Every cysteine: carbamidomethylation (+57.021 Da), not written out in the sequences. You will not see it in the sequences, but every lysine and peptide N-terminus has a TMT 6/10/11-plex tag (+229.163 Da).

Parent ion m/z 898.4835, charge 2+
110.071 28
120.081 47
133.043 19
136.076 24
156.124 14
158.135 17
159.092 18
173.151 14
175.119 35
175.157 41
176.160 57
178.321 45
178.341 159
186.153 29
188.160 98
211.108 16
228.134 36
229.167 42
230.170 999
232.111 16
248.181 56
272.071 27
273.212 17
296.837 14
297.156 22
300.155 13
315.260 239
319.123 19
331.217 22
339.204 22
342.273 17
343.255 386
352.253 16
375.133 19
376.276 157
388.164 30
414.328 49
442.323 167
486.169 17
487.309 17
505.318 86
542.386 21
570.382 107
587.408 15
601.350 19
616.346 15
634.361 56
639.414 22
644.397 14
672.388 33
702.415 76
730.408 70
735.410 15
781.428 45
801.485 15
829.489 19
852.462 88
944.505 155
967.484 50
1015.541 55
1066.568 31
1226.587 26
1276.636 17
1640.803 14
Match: LVQCVDAFEEK
Confidence: strong
Other candidates: none close
Mods: only the fixed ones | Molecular formula: C74[13C]8H132N16[15N]2O24S | Intensity explained: 74% | Protein match: Myosin light chain kinase, smooth muscle (MYLK, Q15746) | Organism: Homo sapiens | Observed mass: 1794.952 Da
Assignments:
y1 +K	376.276
y2 +E	505.318
y3 +E	634.361
y4 +F	781.428
y5 +A	852.462
y6 +D	967.484
y7 +V	1066.568
y8 +C	1226.587
b1 +L	343.255
b2 +V	442.323
b3 +Q	570.382
b4 +C	730.408
b5 +V	829.489
b6 +D	944.505
b7 +A	1015.541
y2-H2O	487.309
y3-H2O	616.346
a1	315.260
a2	414.328
a3	542.386
a4	702.415
a5	801.485
VQ internal	228.134
CVD internal	375.133
VQC internal	388.164
immonium F	120.081
immonium C(cam)	133.043
tag ion	230.170

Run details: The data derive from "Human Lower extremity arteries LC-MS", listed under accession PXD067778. Species sampled: Homo sapiens. Protein digestion was performed with trypsin. MS/MS on TripleTOF 5600, fragmentation by HCD.